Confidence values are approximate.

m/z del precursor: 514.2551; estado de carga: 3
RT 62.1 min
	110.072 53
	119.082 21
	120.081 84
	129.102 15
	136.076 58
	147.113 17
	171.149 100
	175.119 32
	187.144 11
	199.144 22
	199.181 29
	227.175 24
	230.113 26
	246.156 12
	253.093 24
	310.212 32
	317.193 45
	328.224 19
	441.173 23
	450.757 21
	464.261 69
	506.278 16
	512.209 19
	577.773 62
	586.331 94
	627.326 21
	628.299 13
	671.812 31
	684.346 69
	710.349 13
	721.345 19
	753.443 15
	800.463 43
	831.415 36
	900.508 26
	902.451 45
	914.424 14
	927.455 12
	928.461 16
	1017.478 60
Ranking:
* VVSTHDAFGYFAAR: 99%
PTMs: none
Calculated mass: 1539.7470 Da
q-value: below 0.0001
Order taken from the database: none
Fragment matches: 175.119 = y1, 246.156 = y2, 317.193 = y3, 464.261 = y4, 627.326 = y5, 684.346 = y6, 831.415 = y7, 902.451 = y8, 1017.478 = y9, 577.773 = y10++, 628.299 = y11++, 671.812 = y12++, 721.345 = y13++, 199.144 = b2, 710.349 = b7, 171.149 = a2, 253.093 = int(HD), 441.173 = int(STHD), 110.072 = immonium H, 120.081 = immonium F, 136.076 = immonium Y

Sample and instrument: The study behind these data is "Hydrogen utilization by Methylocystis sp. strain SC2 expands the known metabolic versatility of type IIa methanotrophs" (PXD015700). Derived from Methylocystis hydrogenophila. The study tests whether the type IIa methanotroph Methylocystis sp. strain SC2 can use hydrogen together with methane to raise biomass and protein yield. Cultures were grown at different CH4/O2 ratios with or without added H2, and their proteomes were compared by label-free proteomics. Conditions of this sample: strain: SC2; material: cells. Protease used: trypsin. MS/MS acquired on Q Exactive.